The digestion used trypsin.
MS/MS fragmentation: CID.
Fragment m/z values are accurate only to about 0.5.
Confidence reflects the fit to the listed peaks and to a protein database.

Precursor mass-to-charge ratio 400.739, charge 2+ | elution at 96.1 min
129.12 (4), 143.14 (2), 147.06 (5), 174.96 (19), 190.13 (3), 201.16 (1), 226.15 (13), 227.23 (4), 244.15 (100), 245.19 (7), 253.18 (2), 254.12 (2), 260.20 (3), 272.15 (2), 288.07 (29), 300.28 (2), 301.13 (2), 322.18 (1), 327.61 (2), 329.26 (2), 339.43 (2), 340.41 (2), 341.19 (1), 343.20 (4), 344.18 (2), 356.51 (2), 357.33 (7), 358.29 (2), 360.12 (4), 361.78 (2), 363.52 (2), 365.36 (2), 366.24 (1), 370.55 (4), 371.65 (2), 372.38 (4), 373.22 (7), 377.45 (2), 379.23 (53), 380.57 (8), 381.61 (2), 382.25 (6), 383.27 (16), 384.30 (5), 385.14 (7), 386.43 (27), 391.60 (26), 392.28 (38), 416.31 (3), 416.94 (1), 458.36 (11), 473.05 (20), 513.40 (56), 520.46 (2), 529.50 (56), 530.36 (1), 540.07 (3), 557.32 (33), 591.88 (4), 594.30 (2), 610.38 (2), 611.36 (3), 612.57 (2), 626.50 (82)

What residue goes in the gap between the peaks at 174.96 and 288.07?
gap=113.11; residue=leucine or isoleucine (L/I); residue mass=113.08

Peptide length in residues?
The peptide has 7 residues.

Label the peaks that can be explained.
244.15 [y2], 343.20 [y3], 513.40 [y5], 626.50 [y6], 174.96 [b1], 288.07 [b2], 458.36 [b4], 557.32 [b5], 129.12 [y1-H2O], 226.15 [y2-H2O], 260.20 [a2], 373.22 [a3], 383.27 [b3-H2O or y4-NH3], 391.60 [prec-H2O++]

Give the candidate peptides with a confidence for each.
(+43.01)-MIIGVPK
Estimated confidence: 85%
Also possible: -